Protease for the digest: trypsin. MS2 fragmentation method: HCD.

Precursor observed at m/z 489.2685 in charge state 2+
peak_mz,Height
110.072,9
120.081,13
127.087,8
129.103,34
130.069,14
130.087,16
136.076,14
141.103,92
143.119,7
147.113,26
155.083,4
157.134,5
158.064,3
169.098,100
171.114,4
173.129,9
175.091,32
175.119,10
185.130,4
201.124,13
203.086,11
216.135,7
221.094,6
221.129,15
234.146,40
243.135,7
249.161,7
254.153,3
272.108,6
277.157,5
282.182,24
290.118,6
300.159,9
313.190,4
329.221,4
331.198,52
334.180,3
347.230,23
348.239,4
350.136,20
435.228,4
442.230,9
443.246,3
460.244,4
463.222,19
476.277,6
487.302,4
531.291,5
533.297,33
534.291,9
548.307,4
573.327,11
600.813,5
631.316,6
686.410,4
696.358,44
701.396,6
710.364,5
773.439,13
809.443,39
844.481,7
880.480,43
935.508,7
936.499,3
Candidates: {"PALYGELSK": "99%"}
Calculated monoisotopic mass: 976.5229 Da | Mass error: -0.5 ppm | Backbone bonds with an ion: 8 of 8 | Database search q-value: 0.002 | Neutral mass: 976.522 Da | Cleavage: one end was not made by the enzyme
Interpreted peaks:
129.103	y1-H2O
130.087	y1-NH3
136.076	Imm-Y
141.103	a2
147.113	y1
157.134	int AL-CO
169.098	b2
173.129	int LS-CO
185.130	int AL
201.124	int LS
216.135	y2-H2O
221.094	int YG
234.146	y2
243.135	int EL
249.161	int LY-CO
277.157	int LY
282.182	b3
300.159	int GEL
329.221	y3-H2O
334.180	int LYG
347.230	y3
350.136	int YGE
463.222	int LYGE
476.277	y4
533.297	y5
631.316	b6
696.358	y6
809.443	y7
880.480	y8